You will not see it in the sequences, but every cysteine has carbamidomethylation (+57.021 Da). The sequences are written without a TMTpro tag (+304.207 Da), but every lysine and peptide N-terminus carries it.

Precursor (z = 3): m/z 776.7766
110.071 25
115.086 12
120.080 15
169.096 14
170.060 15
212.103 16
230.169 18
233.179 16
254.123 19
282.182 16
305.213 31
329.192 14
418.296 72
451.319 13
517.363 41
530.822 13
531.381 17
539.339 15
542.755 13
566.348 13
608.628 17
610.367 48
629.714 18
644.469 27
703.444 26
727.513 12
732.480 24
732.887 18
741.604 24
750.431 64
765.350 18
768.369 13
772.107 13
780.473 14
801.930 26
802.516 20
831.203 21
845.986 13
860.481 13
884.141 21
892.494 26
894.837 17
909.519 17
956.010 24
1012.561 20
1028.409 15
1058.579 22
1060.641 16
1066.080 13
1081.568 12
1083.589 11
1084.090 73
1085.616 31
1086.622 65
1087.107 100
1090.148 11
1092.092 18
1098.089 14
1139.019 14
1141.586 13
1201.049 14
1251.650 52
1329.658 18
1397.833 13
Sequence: ILIYNRPNMEAVPLAPGR
How sure: strong
Precursor mass error: -1.2 ppm
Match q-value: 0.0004
Protein: Acyl-CoA synthetase short-chain family member 3, mitochondrial (ACSS3, Q9H6R3)
Residues: 252-269
Organism: Homo sapiens
Residues the ladder does not order: Y4-R6, P7-M9, A11-V12, P13-A15, P16-R18
Annotation: 418.296 (b1), 1251.650 (y12), 610.367 (y6), 305.213 (intact tag), 644.469 (b3), 892.494 (y9-NH3), 801.930 (b11-NH3++), 956.010 (y17++), 909.519 (y9), 531.381 (b2), 1060.641 (b6-NH3), 282.182 (internal PLA), 539.339 (b6++), 780.473 (y8), 329.192 (y3), 530.822 (b6-NH3++)

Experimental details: Source organism: Homo sapiens. Conditions of this sample: run type: fraction series; material: spinal cord tissue; extract: high-pH reversed-phase peptide fraction; fraction: 28. Enzymatic digestion was performed using trypsin. For these measurements the instrument was Orbitrap Astral and fragmentation was done by HCD.